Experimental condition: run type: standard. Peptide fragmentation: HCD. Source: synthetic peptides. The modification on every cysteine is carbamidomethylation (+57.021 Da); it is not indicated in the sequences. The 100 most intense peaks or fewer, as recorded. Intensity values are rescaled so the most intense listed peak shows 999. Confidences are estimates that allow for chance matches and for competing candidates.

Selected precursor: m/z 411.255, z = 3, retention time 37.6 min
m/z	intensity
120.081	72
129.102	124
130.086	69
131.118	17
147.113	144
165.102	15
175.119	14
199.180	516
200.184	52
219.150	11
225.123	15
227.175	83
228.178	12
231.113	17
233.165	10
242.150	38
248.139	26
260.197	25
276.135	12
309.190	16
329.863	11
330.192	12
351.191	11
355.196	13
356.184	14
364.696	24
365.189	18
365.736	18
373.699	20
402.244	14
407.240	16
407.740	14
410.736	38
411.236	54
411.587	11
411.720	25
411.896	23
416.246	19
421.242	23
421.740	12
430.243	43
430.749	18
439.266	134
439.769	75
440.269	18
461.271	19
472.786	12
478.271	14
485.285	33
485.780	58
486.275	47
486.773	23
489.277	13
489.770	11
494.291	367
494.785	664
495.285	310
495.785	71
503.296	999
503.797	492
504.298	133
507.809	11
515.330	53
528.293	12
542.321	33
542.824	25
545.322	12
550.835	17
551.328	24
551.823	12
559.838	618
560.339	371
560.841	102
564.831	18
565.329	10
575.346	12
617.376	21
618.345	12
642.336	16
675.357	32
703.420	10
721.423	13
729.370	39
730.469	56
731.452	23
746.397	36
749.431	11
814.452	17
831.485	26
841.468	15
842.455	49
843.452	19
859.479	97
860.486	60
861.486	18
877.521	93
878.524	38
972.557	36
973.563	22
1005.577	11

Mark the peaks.
m/z 120.081: imm. F
m/z 129.102: y1-H2O
m/z 130.086: y1-NH3
m/z 147.113: y1
m/z 199.180: a2
m/z 200.184: a2 13C
m/z 227.175: b2
m/z 228.178: b2 13C
m/z 242.150: internal IQ
m/z 248.139: internal QF-CO
m/z 260.197: y2
m/z 276.135: internal QF
m/z 309.190: y5 2+
m/z 365.736: y6 2+
m/z 439.266: y7 2+
m/z 439.769: y7 2+ 13C
m/z 440.269: y7 2+ 13C2
m/z 461.271: y4
m/z 478.271: b8-NH3 2+
m/z 494.291: y8-H2O 2+
m/z 494.785: y8-NH3 2+
m/z 495.285: y8-NH3 2+ 13C
m/z 495.785: y8-NH3 2+ 13C2
m/z 503.296: y8 2+
m/z 503.797: y8 2+ 13C
m/z 504.298: y8 2+ 13C2
m/z 545.322: internal QFLR
m/z 550.835: y9-H2O 2+
m/z 551.328: y9-NH3 2+
m/z 559.838: y9 2+
m/z 560.339: y9 2+ 13C
m/z 560.841: y9 2+ 13C2
m/z 617.376: y5
m/z 877.521: y7
m/z 878.524: y7 13C
m/z 972.557: b8
m/z 973.563: b8 13C
m/z 1005.577: y8

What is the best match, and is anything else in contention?
LIQFLRNSLK (99%)

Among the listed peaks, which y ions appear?
y1, y2, y4, y5, y6, y7, y8 and y9.